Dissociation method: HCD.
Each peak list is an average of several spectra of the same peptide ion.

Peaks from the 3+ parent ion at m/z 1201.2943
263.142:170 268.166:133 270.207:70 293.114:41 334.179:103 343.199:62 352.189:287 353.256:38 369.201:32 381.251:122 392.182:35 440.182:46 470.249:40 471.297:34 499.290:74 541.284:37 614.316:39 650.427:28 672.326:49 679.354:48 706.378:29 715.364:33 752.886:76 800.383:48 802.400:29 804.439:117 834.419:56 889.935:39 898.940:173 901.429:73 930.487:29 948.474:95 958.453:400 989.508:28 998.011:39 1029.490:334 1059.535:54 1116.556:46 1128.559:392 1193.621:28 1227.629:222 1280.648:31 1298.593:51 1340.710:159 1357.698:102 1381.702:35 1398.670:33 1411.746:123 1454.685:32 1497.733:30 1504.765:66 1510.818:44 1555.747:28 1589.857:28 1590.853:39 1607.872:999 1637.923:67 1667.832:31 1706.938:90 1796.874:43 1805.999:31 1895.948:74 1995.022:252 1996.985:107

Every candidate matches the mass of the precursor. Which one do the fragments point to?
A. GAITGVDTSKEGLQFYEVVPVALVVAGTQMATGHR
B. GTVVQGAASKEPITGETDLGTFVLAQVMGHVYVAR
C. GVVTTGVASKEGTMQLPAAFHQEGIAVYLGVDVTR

A, peptide GAITGVDTSKEGLQFYEVVPVALVVAGTQMATGHR. b and y ions matched to peaks: 38 for A, 1 for B and 1 for C.

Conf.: firm
Ions assigned: 369.201 y3 | 470.249 y4 | 541.284 y5 | 672.326 y6 | 800.383 y7 | 901.429 y8 | 958.453 y9 | 1029.490 y10 | 1128.559 y11 | 1227.629 y12 | 1340.710 y13 | 1411.746 y14 | 706.378 y14^2 | 1510.818 y15 | 1607.872 y16 | 804.439 y16^2 | 1706.938 y17 | 1805.999 y18 | 343.199 b4 | 499.290 b6 | 614.316 b7 | 715.364 b8 | 802.400 b9 | 930.487 b10 | 1059.535 b11 | 1116.556 b12 | 1357.698 b14 | 679.354 b14^2 | 1504.765 b15 | 752.886 b15^2 | 1667.832 b16 | 834.419 b16^2 | 1796.874 b17 | 898.940 b17^2 | 1895.948 b18 | 948.474 b18^2 | 1995.022 b19 | 998.011 b19^2 | 392.182 y7-NH3^2 | 1589.857 y16-H2O | 1590.853 y16-NH3 | 889.935 b17-H2O^2 | 471.297 a6 | 268.166 int(PVA) | 293.114 int(YE) | 381.251 int(PVAL) | 440.182 int(FYE)